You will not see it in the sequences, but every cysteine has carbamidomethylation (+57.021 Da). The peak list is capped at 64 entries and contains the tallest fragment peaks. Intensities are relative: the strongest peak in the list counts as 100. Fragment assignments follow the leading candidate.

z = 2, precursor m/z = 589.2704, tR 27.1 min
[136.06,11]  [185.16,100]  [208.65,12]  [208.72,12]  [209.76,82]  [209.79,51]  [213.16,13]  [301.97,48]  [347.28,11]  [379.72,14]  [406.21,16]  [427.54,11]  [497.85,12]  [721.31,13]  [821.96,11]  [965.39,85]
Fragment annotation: 185.16: a2, 965.39: y9, 406.21: y4, 213.16: b2, 721.31: y7
Peptide: LVDEDAESSGR
Probability correct: 90%
Mods: none; Calculated mass: 1176.5259 Da; Mass error: +0.3 ppm; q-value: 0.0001; Order not fixed by the main ion series: L1-V2, D3-E4, D5-E7, S8-R11

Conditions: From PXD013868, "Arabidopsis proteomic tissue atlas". Sample species: Arabidopsis thaliana. Experimental condition: strain: Columbia-0; genotype: wild type. The proteins were cleaved with trypsin. Run on Q Exactive HF, fragmented with HCD.